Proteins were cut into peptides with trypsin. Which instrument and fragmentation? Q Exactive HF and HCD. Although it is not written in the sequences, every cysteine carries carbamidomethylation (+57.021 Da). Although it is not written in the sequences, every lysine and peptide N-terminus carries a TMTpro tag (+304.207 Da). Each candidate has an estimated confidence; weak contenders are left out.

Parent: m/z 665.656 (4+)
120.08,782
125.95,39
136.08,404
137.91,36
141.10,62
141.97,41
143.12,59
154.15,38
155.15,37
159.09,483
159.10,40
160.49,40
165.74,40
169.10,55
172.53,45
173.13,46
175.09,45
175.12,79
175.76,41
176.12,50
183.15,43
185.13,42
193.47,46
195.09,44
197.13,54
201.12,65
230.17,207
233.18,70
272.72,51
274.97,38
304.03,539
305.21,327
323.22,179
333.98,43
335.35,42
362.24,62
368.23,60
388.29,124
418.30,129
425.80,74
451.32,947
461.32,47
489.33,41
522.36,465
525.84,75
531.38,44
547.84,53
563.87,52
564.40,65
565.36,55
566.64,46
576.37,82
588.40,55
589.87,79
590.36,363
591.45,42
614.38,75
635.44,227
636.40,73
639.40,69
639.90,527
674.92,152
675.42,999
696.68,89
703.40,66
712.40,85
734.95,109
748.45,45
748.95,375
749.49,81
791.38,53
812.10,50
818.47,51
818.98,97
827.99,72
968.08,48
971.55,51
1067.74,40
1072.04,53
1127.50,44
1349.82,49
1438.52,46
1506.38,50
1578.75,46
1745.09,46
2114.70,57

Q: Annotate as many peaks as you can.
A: 120.08 imm(F), 159.09 imm(W), 185.13 internal-LA, 305.21 intact tag, 418.30 b1, 425.80 b2++, 451.32 y1, 461.32 b3++, 522.36 y2, 525.84 b4++, 590.36 b5++, 635.44 y3, 639.90 b6++, 675.42 b7++, 748.95 b8++, 1349.82 b7

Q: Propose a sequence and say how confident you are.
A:
- LKAEEVAFWTQLLAK (confidence 99%)

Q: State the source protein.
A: Liver carboxylesterase B-1 (Q63010), residues 537 to 551 (other genes whose proteins hold it: 4).

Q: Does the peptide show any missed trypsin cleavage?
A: missed=1; after K2.

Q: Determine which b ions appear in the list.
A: b1, b2, b3, b4, b5, b6, b7 and b8.

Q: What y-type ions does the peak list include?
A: y1, y2 and y3.